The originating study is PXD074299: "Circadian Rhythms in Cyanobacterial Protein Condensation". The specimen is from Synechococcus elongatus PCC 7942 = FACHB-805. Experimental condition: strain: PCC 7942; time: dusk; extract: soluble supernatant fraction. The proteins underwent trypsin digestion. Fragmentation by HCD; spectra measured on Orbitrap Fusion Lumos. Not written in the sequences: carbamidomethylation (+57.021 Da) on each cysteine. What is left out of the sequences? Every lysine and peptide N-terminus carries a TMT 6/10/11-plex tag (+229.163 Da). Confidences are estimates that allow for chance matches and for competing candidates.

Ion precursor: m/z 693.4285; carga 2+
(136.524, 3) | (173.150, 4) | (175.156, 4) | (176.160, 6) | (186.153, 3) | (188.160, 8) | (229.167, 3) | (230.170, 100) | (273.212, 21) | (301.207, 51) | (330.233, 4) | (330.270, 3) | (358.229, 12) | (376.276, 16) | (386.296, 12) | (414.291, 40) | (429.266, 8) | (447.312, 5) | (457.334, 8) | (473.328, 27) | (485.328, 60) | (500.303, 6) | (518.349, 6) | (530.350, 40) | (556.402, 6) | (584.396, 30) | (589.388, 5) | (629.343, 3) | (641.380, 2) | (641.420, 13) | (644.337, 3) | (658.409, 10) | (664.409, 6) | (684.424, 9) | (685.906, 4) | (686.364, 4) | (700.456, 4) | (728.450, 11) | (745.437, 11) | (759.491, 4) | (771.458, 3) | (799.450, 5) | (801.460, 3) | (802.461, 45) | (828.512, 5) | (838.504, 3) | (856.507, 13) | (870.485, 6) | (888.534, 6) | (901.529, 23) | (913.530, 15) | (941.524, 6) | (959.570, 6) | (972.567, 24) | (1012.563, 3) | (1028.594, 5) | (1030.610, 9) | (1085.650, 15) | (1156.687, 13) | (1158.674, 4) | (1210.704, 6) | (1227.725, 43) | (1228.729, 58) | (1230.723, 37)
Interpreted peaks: [(376.276, "y1 +K"), (473.328, "y2 +P"), (530.350, "y3 +G"), (658.409, "y4 +Q"), (745.437, "y5 +S"), (802.461, "y6 +G"), (901.529, "y7 +V"), (972.567, "y8 +A"), (1085.650, "y9 +L"), (301.207, "b1 +A"), (414.291, "b2 +L"), (485.328, "b3 +A"), (584.396, "b4 +V"), (641.420, "b5 +G"), (728.450, "b6 +S"), (856.507, "b7 +Q"), (913.530, "b8 +G"), (641.380, "y4-NH3"), (838.504, "b7-H2O"), (273.212, "a1"), (386.296, "a2"), (457.334, "a3"), (556.402, "a4"), (700.456, "a6"), (828.512, "a7"), (684.424, "precursor-H2O++"), (230.170, "cleaved tag")]
Top hit: ALAVGSQGPK
Confidence: very strong, 99%
Modified residues: only the fixed ones | Molecular formula: C56[13C]8H110N14[15N]2O17 | Backbone bonds with an ion: 9 of 9 | Measured neutral mass: 1384.842 Da | Residues the ladder does not order: none